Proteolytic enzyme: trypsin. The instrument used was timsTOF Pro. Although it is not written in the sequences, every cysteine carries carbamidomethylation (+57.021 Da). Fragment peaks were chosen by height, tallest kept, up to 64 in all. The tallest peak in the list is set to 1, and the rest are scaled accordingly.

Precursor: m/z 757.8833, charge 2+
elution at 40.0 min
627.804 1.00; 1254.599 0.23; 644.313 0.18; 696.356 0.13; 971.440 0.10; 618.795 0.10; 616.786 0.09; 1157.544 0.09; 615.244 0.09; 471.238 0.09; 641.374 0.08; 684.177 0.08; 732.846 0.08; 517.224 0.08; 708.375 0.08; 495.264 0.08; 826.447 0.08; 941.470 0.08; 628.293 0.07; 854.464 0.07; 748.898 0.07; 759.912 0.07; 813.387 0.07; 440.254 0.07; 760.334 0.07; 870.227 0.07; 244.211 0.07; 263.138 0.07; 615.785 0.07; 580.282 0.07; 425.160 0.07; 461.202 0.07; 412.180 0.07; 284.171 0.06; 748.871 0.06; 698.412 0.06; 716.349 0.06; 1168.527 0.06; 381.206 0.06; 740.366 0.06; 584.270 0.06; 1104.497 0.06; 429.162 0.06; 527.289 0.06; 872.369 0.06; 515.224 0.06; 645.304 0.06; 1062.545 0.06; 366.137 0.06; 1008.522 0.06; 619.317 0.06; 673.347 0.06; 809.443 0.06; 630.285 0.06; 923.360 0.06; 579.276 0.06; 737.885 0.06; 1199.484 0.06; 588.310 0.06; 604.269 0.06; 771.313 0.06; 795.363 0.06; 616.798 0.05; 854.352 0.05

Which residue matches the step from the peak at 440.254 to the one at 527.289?
Peak-to-peak difference 87.035; matches serine (S), residue mass 87.032.

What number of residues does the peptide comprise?
Peptide length = 13 residues.

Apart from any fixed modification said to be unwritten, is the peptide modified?
No.

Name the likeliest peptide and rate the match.
FIPSEDWISGVHK
Confidence in the match: 0.99

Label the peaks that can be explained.
y2 (284.171), y4 (440.254), y5 (527.289), y7 (826.447), y8 (941.470), y8^2 (471.238), y10 (1157.544), y10^2 (579.276), y11 (1254.599), y11^2 (627.804), y11-H2O^2 (618.795), precursor-H2O^2 (748.871)